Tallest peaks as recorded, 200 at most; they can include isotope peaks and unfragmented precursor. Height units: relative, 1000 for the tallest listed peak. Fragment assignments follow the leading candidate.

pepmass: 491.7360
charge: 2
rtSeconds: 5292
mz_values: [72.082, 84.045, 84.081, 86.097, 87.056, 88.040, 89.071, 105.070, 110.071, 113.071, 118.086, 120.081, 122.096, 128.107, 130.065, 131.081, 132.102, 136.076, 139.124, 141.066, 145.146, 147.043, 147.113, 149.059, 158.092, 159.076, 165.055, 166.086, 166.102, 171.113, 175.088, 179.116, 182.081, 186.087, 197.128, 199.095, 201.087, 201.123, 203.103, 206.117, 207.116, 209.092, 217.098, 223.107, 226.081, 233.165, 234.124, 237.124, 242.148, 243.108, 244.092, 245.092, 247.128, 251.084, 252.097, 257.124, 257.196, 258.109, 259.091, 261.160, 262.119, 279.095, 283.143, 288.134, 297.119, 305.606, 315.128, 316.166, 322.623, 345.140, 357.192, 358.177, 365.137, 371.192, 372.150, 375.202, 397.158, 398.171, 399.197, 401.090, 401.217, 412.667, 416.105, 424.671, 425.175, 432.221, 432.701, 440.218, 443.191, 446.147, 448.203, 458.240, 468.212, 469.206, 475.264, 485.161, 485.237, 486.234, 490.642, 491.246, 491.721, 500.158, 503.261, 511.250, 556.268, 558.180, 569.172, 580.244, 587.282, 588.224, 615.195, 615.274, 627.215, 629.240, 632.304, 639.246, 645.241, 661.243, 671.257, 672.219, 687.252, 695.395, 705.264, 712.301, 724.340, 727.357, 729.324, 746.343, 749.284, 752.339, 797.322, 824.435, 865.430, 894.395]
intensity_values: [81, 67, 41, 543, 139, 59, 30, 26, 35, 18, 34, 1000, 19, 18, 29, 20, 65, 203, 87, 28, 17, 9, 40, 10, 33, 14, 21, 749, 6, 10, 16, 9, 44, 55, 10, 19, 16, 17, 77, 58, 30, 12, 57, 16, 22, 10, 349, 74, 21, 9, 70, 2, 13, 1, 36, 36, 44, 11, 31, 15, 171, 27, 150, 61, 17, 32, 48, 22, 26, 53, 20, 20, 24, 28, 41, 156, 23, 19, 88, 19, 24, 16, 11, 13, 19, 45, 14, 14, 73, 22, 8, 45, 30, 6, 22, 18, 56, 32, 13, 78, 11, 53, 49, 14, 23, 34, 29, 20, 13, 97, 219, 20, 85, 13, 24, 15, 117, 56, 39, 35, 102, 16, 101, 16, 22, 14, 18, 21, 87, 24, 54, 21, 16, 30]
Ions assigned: y1 +F (166.09), y2 +A (237.12), b2 +NF (262.12), b3 +L (375.20), b4 +G (432.22), b5 +A (503.26), b6 +E (632.30), b7 +N (746.34), b2-NH3 (245.09), b3-H2O (357.19), b3-NH3 (358.18), b5-NH3 (486.23), b6-NH3 (615.27), b7-NH3 (729.32), a1 (87.06), a2 (234.12), a5 (475.26), internal NA-CO (158.09), internal LG (171.11), internal NA (186.09), internal AE (201.09), internal EN-H2O (226.08), internal FL-CO (233.17), internal LGA (242.15), internal EN (244.09), internal GAE (258.11), internal FL (261.16), internal AEN-H2O (297.12), internal AEN (315.13), internal LGAE (371.19), internal GAEN (372.15), E-H2O immonium (84.05), L/I immonium (86.10), F immonium (120.08)
Best match: NFLGAENAF [very high]
Elemental formula: C45H63N11O14; Mass error: +1.9 ppm; Share of listed intensity explained: 51%; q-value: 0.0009; Source protein: DNA damage-binding protein 1 (DDB1, Q16531); Organism: Homo sapiens; Measured neutral mass: 981.457 Da; Order taken from the database: N1-F2

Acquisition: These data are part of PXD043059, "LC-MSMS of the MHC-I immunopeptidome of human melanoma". The sample was sourced from Homo sapiens. Conditions of this sample: extract: MHC class I immunoprecipitated peptides. Prep note: protease digestion skipped. Data acquired on orbitrap.